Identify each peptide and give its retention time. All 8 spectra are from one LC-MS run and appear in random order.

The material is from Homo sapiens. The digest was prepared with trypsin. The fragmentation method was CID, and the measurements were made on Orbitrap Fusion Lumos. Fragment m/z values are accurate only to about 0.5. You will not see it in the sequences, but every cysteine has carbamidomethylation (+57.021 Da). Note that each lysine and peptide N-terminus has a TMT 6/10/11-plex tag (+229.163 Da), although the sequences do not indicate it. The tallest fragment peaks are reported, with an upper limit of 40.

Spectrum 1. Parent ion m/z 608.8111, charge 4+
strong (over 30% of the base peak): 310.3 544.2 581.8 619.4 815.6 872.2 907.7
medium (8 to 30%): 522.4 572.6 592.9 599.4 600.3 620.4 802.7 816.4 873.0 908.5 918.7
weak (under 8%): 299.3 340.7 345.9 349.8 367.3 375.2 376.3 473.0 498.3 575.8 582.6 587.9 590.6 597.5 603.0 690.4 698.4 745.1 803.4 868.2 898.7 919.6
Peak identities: 375.2: y3, 522.4: y4, 619.4: y5, 310.3: y5++, 690.4: y6, 345.9: y6++, 803.4: y7, 745.1: y13++, 802.7: y14++, 868.2: y15++, 367.3: b1, 498.3: b2, 597.5: b3, 299.3: b3++, 698.4: b4, 349.8: b4++, 473.0: b6++, 815.6: b12++, 544.2: b12+++, 872.2: b13++, 581.8: b13+++, 907.7: b14++, 918.7: y16++ or y8, 620.4: y5 13C
Match: HMVTMDGVREEDLAPFSLR, confident
Elution time: 113.9 minutes

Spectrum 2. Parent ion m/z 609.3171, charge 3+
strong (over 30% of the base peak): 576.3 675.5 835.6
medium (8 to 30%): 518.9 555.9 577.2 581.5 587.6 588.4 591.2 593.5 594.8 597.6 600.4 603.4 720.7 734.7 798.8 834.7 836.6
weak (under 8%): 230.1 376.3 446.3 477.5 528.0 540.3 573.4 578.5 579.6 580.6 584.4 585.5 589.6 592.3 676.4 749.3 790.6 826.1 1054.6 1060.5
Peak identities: 376.3: y1, 477.5: y2, 578.5: y3, 790.6: y5, 734.7: y10++, 749.3: b4, 518.9: b6++, 576.3: b7++, 1060.5: y7-NH3, 675.5: y4 or b9++, 603.4: precursor-H2O+++
Match: ECMVMRDPTTK, confident
Elution time: 68.1 minutes

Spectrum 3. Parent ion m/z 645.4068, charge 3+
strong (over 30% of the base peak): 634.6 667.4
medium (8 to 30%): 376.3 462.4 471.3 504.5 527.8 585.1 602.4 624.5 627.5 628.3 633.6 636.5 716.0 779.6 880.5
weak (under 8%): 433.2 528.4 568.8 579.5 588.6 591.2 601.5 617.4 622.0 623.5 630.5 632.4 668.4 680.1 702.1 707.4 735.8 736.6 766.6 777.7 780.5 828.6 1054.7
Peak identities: 376.3: y1, 504.5: y2, 667.4: y3, 766.6: y4, 880.5: y5, 828.6: b6, 471.3: b7++, 1054.7: b8, 527.8: b8++, 585.1: b9++, 634.6: b10++, 716.0: b11++, 462.4: b7-H2O++, 668.4: y3 13C
Match: ALSLLTLLNVYQK, confident
Elution time: 153.6 minutes

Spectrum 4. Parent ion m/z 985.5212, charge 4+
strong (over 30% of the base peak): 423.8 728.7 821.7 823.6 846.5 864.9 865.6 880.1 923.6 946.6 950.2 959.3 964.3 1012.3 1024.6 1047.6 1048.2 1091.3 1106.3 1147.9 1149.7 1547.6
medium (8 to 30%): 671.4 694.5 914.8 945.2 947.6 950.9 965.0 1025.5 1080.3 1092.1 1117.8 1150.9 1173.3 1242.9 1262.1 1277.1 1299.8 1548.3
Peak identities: 671.4: y8++, 728.7: y9++, 821.7: y11++, 864.9: y12++, 946.6: y13++, 1012.3: y14++, 1047.6: y15++, 1091.3: y16++, 1147.9: y17++, 1277.1: y19++, 1547.6: y24++, 846.5: b5, 423.8: b5++, 694.5: b10++, 823.6: b12++, 880.1: b13++, 923.6: b14++, 959.3: b15++, 1024.6: b16++, 1106.3: b17++, 1149.7: b18++, 1242.9: b20++, 1299.8: b21++, 1080.3: b25+++, 1117.8: b26+++, 950.2: b15-H2O++, 914.8: b14-H2O++ or b14-NH3++
Match: SREEDPTLTEEEISAMYSSVNKPGQLVNK, confident
Elution time: 124.9 minutes

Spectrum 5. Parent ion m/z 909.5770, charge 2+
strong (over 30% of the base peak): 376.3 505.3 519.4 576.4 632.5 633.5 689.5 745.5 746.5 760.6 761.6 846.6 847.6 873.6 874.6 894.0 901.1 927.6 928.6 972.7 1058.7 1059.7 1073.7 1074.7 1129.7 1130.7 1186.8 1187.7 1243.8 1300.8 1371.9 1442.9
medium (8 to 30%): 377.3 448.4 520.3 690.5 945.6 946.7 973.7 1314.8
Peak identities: 376.3: y1, 505.3: y2, 576.4: y3, 689.5: y4, 760.6: y5, 873.6: y6, 972.7: y7, 1073.7: y8, 1186.8: y9, 377.3: b1, 448.4: b2, 519.4: b3, 632.5: b4, 745.5: b5, 846.6: b6, 945.6: b7, 1058.7: b8, 1129.7: b9, 1442.9: b12, 927.6: b7-H2O, 690.5: y4 13C
Match: FAALITVLALAEK, confident
Elution time: 161.1 minutes

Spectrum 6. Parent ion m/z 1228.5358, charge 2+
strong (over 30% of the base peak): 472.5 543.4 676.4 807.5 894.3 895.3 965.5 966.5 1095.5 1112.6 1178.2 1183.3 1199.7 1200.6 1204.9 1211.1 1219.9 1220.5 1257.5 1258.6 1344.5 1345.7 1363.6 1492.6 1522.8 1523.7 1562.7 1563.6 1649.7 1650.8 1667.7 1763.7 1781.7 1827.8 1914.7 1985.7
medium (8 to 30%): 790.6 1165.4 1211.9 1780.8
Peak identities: 676.4: y6, 807.5: y7, 965.5: y9, 1112.6: y10, 1199.7: y11, 1522.8: y13, 543.4: b3, 790.6: b5, 1257.5: b9, 1344.5: b10, 1562.7: b12, 1649.7: b13, 1780.8: b14, 1763.7: b14-NH3, 1219.9: precursor-H2O++, 1200.6: y11 13C, 1258.6: b9 13C, 1523.7: y13 13C, 1650.8: b13 13C
Match: NQASCGSCYSFASMGMLEAR, confident
Elution time: 115.0 minutes

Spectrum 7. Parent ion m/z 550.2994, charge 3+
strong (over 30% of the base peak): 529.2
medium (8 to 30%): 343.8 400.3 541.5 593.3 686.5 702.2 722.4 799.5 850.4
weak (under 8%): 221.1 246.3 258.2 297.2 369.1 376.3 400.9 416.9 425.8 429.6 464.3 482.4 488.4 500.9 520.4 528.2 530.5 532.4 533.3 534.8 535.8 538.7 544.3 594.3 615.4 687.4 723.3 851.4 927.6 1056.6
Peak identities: 593.3: y5, 297.2: y5++, 722.4: y6, 850.4: y7, 425.8: y7++, 482.4: y8++, 615.4: b4, 686.5: b5, 343.8: b5++, 799.5: b6, 400.3: b6++, 927.6: b7, 464.3: b7++, 1056.6: b8, 529.2: b8++, 594.3: y5 13C, 687.4: b5 13C, 723.3: y6 13C, 851.4: y7 13C
Match: LASNALQEPSSFR, confident
Elution time: 93.8 minutes

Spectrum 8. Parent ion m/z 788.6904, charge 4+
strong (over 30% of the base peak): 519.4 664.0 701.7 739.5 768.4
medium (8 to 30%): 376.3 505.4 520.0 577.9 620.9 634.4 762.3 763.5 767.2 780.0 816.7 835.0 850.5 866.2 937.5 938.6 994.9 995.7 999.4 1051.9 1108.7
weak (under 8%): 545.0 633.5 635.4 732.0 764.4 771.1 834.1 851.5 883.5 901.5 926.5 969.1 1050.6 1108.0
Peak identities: 376.3: y1, 505.4: y2, 634.4: y3, 763.5: y4, 850.5: y5, 937.5: y6, 1050.6: y7, 519.4: b7++, 701.7: b11++, 767.2: b12++, 816.7: b13++, 866.2: b14++, 994.9: b16++, 1051.9: b17++, 635.4: y3 13C, 764.4: y4 13C, 851.5: y5 13C, 938.6: y6 13C
Match: ELRPQALPPGLMVVEEIISSEEEK, confident
Elution time: 155.3 minutes